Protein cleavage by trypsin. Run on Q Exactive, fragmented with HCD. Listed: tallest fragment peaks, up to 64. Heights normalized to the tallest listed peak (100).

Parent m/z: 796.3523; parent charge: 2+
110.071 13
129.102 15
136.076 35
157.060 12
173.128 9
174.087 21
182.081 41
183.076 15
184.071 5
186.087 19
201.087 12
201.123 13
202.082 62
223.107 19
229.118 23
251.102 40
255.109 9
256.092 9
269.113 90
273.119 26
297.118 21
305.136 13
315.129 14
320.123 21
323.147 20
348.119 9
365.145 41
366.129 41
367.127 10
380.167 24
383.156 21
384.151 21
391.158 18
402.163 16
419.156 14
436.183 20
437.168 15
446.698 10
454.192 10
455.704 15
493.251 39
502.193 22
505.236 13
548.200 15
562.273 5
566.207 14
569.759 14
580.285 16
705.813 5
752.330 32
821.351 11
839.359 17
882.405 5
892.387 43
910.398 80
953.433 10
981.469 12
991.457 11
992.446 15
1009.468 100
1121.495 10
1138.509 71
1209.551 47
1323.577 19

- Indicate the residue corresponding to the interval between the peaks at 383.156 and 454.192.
  Difference 71.036, in line with alanine (A) (residue mass 71.037).

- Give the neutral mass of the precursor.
  Neutral mass = 2 × (m/z − 1.00728) = 1590.690 Da.

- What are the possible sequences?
  ANHGLSGDSAVEANSY 0.99

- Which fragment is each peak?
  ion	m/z
y(1)	182.081
y(2)	269.113
y(3)	383.156
y(4)	454.192
b(2)	186.087
b(3)	323.147
b(4)	380.167
b(5)	493.251
b(6)	580.285
b(8)	752.330
b(9)	839.359
b(10)	910.398
b(10)++	455.704
b(11)	1009.468
b(11)++	505.236
b(12)	1138.509
b(12)++	569.759
b(13)	1209.551
b(15)++	705.813
y(2)-H2O	251.102
y(3)-H2O	365.145
y(3)-NH3	366.129
y(4)-H2O	436.183
y(4)-NH3	437.168
y(5)-NH3	566.207
b(3)-H2O	305.136
b(6)-H2O	562.273
b(9)-H2O	821.351
b(10)-H2O	892.387
b(10)-H2O++	446.698
b(11)-H2O	991.457
b(11)-NH3	992.446
a(10)	882.405
a(11)	981.469
internal LS-CO	173.128
internal NS-CO	174.087
internal EA-H2O	183.076
internal NS-H2O	184.071
internal EA	201.087
internal LS	201.123
internal NS	202.082
internal VE	229.118
internal ANS-H2O	255.109
internal ANS	273.119
internal EAN-H2O	297.118
internal EAN	315.129
internal EANS	402.163
Imm-H	110.071
Imm-Y	136.076

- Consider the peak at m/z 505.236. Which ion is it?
  m/z 505.236 is assigned as b(11)++, that is, the first 11 residues (ANHGLSGDSAV), charge 2+.

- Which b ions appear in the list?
  b2, b3, b4, b5, b6, b8, b9, b10, b11, b12, b13 and b15.

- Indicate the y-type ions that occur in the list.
  y1, y2, y3 and y4.

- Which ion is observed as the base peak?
  What appears at m/z 1009.468 is b(11), namely the first 11 residues (ANHGLSGDSAV), charge 1+.